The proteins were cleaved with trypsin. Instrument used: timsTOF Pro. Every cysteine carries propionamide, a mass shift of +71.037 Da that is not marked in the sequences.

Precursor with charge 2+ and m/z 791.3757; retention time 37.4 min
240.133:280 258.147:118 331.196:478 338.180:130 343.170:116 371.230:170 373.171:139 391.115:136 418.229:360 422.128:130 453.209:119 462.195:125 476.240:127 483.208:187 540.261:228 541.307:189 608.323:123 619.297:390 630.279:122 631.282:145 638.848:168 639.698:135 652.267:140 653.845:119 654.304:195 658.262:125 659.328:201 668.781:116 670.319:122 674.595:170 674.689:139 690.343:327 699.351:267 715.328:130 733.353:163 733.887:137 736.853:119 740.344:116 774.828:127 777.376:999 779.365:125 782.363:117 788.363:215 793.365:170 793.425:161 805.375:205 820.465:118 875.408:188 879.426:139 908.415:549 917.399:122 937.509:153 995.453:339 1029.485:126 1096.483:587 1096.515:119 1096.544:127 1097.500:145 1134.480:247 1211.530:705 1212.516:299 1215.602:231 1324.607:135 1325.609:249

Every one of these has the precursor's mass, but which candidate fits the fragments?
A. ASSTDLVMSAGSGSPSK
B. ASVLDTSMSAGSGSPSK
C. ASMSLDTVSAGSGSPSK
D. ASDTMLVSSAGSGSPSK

Option B.

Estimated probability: 0.99
Fragment assignments:
240.133 b(3)-H2O
258.147 b(3)
331.196 y(3)
371.230 b(4)
418.229 y(4)
619.297 y(7)
654.304 y(14)-NH3++
690.343 y(8)
777.376 y(9)
782.363 precursor-H2O++
805.375 b(8)
908.415 y(10)
995.453 y(11)
1096.483 y(12)
1211.530 y(13)
1324.607 y(14)